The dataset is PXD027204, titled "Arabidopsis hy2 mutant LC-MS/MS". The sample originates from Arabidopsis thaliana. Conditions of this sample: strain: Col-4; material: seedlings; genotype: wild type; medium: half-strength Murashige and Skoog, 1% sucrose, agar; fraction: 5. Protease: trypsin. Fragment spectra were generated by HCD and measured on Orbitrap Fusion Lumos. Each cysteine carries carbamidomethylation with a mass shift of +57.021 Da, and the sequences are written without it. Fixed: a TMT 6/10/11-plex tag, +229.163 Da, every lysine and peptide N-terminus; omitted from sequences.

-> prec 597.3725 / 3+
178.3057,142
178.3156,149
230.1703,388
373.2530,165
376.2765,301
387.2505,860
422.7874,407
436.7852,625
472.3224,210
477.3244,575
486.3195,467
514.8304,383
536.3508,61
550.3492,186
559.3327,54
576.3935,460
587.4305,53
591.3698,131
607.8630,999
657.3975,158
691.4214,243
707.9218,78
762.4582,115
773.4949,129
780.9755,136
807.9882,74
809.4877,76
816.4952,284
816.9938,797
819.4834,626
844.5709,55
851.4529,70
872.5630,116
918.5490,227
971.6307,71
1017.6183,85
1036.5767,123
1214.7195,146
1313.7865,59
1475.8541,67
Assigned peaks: 376.2765 y1 +K, 477.3244 y2 +T, 576.3935 y3 +V, 691.4214 y4 +D, 762.4582 y5 +A, 819.4834 y6 +G, 918.5490 y7 +V, 1017.6183 y8 +V, 587.4305 b1 +K, 773.4949 b3 +GE, 387.2505 b3++, 872.5630 b4 +V, 436.7852 b4++, 971.6307 b5 +V, 486.3195 b5++, 514.8304 b6++ +G, 550.3492 b7++ +A, 1214.7195 b8 +D, 607.8630 b8++, 1313.7865 b9 +V, 657.3975 b9++, 707.9218 b10++ +T, 844.5709 a4, 591.3698 p-H2O+++, 230.1703 tag ion
Proposed peptide: KGEVVGADVTK (0.99)
Chemical formula: C71[13C]12H143N16[15N]3O23; Calculated mass: 1789.0918 Da; Bonds covered: 9 of 10; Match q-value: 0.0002; Protein match: Thioredoxin O1, mitochondrial (At2g35010, O64764); Position in protein: 174-184; Protein's organism: Arabidopsis thaliana; Observed mass: 1789.096 Da; Order not fixed by the main ion series: G2-E3